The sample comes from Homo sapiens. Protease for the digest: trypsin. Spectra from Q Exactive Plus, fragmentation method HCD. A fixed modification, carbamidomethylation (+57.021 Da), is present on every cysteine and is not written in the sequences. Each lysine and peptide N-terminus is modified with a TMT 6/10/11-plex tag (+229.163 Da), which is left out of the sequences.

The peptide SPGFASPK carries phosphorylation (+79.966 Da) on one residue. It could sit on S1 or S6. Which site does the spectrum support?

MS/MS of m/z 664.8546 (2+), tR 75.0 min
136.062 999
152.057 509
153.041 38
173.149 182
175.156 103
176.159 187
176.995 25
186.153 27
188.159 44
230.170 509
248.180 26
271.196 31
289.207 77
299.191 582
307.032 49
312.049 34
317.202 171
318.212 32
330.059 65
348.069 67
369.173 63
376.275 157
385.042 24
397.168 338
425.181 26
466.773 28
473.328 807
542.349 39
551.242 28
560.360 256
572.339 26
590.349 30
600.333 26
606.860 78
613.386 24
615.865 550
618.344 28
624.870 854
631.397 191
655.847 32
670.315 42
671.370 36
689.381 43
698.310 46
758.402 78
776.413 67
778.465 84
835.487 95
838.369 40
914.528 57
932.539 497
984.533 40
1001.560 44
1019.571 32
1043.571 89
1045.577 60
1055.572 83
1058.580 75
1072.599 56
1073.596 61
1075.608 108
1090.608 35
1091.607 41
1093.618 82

The modification is assigned to S1: S(+79.97)PGFASPK. b1 at 397.168, y3 at 560.360 and y7 at 932.539 can be matched with the modification on S1, but not with it on S6.

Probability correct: 99%
Interpreted peaks: 230.170 [tag ion] | 369.173 [a1] | 376.275 [y1] | 397.168 [b1] | 466.773 [y7++] | 473.328 [y2] | 542.349 [y3-H2O] | 551.242 [b3] | 560.360 [y3] | 600.333 [b4-H3PO4] | 613.386 [y4-H2O] | 615.865 [prec-H3PO4++] | 631.397 [y4] | 655.847 [prec-H2O++] | 670.315 [a4] | 671.370 [b5-H3PO4] | 698.310 [b4] | 758.402 [b6-H3PO4] | 778.465 [y5] | 835.487 [y6] | 838.369 [b6-H2O] | 914.528 [y7-H2O] | 932.539 [y7]